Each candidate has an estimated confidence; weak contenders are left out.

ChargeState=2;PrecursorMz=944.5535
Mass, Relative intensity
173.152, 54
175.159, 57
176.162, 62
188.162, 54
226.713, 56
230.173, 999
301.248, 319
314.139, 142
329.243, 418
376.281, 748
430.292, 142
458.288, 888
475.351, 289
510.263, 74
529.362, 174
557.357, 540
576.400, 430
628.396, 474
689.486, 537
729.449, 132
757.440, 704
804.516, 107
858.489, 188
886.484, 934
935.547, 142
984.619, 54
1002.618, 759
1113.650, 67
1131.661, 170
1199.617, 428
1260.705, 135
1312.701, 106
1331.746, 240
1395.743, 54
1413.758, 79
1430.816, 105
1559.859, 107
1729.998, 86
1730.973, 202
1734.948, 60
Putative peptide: (+229.16)-VEVAEEPTDITVK(+229.16), 0.99
Modifications: a TMT 6/10/11-plex tag on the N-terminus and a TMT 6/10/11-plex tag on K13
Elemental formula: C78[13C]8H144N16[15N]2O28
Calculated mass: 1887.0607 Da
Explained intensity: 93%
Cleavages seen: 11 of 12
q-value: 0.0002
Fragment matches:
mz,ion
376.281,y1
475.351,y2
576.400,y3
689.486,y4
804.516,y5
1002.618,y7
1131.661,y8
1260.705,y9
1331.746,y10
1430.816,y11
1559.859,y12
329.243,b1
458.288,b2
557.357,b3
628.396,b4
757.440,b5
886.484,b6
1199.617,b9
1312.701,b10
1413.758,b11
1113.650,y8-18
1395.743,b11-18
301.248,a1
430.292,a2
529.362,a3
729.449,a5
858.489,a6
935.547,parent-18(2+)
314.139,internal-PTD
230.173,cleaved tag

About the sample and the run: This sample is of Arabidopsis thaliana origin. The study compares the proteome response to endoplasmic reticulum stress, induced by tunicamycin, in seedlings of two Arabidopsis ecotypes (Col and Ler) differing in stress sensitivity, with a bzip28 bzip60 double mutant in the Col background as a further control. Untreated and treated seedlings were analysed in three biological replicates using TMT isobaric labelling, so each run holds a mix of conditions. Recorded for this sample: material: whole seedlings. Proteolytic enzyme: trypsin. Setup: Q Exactive, HCD.